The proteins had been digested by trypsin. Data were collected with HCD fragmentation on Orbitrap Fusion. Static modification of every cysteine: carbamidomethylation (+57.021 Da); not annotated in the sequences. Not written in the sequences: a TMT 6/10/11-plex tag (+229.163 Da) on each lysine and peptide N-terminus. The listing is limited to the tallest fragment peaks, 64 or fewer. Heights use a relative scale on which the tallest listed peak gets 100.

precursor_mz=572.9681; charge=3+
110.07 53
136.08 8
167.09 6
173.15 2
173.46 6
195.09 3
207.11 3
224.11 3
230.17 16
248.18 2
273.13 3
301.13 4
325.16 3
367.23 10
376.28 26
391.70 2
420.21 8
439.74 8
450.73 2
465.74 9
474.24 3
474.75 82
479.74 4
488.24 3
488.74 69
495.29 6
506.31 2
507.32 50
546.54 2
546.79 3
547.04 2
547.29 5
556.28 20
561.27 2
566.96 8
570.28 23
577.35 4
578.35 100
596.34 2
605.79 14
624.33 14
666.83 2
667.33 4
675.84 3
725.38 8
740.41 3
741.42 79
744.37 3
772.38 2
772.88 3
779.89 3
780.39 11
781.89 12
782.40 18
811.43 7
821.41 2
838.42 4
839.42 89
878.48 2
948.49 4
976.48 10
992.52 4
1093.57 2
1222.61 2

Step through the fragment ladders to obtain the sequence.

The neutral mass calculated from the precursor m/z 572.9681 and charge 3+ is 1715.882 Da.

Beginning at water plus a proton (19.018), read the y ions from the C-terminus:
y1 376.28: +357.26 = K(+229.16)
y2 507.32: +131.04 = M
y3 578.35: +71.03 = A
y4 741.42: +163.07 = Y
y5 878.48: +137.06 = H
y(n) 992.52: +114.04 = a mass that would fit N, or G + G
y(n) 1093.57: +101.05 = T
y(n) 1222.61: +129.04 = E
Interval from the last y ion to the full peptide (MH+): 494.28 = perhaps H + Q, after taking off the terminal +229.16 (order unknown)

The b series is read from the N-terminus and starts from a proton (1.007):
b1 367.23: +366.22 = H with the terminal +229.16
b2 495.29: +128.06 = Q
b3 624.33: +129.04 = E
b4 725.38: +101.05 = T
b5 782.40: +57.02 = G
b6 839.42: +57.02 = G
b7 976.48: +137.06 = H

The peptide that matches is HQETGGHYAMK, with a calculated mass of 1715.882 Da.

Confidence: near certain
Matched peaks: 110.07 -> imm(H) | 136.08 -> imm(Y) | 167.09 -> internal-GH-CO | 195.09 -> internal-GH | 230.17 -> whole tag | 273.13 -> internal-HY-CO | 301.13 -> internal-HY | 367.23 -> b1 | 376.28 -> y1 | 391.70 -> b5++ | 420.21 -> b6++ | 439.74 -> y5++ | 479.74 -> b7-H2O++ | 488.74 -> b7++ | 495.29 -> b2 | 507.32 -> y2 | 547.29 -> y8++ | 561.27 -> b8-H2O++ | 566.96 -> p-H2O+++ | 570.28 -> b8++ | 578.35 -> y3 | 596.34 -> a3 | 605.79 -> b9++ | 624.33 -> b3 | 666.83 -> y10-H2O++ | 675.84 -> y10++ | 725.38 -> b4 | 741.42 -> y4 | 782.40 -> b5 | 811.43 -> a6 | 821.41 -> b6-H2O | 839.42 -> b6 | 878.48 -> y5 | 948.49 -> a7 | 976.48 -> b7 | 992.52 -> y7 | 1093.57 -> y8 | 1222.61 -> y9